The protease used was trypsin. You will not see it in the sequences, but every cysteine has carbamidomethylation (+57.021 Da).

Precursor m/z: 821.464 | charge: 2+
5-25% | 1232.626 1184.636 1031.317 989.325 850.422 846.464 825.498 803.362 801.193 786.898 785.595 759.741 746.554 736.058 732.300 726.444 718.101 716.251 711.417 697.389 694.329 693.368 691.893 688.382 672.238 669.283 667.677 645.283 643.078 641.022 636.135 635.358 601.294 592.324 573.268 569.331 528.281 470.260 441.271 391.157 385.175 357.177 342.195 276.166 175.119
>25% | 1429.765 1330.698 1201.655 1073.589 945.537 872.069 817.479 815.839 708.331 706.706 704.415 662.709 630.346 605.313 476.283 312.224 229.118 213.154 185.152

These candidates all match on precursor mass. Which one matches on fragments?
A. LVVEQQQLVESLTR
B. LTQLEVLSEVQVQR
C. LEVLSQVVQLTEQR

A, namely LVVEQQQLVESLTR. In terms of matched b and y ions, the counts are 12 for A, 1 for B and 1 for C.

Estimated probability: 99%
Interpreted peaks: 1073.589 y9 | 1201.655 y10 | 945.537 y8 | 1330.698 y11 | 817.479 y7 | 1429.765 y12 | 476.283 y4 | 441.271 b4 | 592.324 y10-H2O 2+ | 1184.636 y10-NH3 | 276.166 y2 | 357.177 int(VEQ) | 697.389 b6 | 175.119 y1 | 470.260 int(QLVE) | 569.331 b5